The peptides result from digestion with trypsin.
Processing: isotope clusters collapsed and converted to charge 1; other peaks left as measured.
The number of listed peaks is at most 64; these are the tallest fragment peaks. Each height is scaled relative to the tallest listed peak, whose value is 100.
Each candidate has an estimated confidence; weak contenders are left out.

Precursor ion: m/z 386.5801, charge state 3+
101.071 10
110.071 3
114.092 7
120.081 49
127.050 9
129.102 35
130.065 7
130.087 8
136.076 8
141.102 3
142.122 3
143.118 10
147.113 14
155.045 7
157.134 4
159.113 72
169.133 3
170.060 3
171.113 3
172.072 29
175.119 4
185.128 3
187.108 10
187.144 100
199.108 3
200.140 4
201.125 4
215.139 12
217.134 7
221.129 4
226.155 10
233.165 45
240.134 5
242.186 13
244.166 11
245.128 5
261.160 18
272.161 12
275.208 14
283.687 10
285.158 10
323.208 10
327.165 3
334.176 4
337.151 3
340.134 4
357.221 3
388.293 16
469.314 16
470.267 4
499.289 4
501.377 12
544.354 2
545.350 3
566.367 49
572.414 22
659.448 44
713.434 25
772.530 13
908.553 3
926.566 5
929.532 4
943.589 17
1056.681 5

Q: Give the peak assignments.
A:
129.102 y_1-H2O
130.087 y_1-NH3
147.113 y_1
187.144 a_2
215.139 b_2
244.166 a_3
272.161 b_3
275.208 y_2
285.158 internal LGN
388.293 y_3
499.289 b_5
501.377 y_4
572.414 y_5
659.448 y_6
772.530 y_7
926.566 y_9-NH3
943.589 y_9
1056.681 y_10

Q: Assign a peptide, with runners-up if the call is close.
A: TLGNLSAILKK [99%]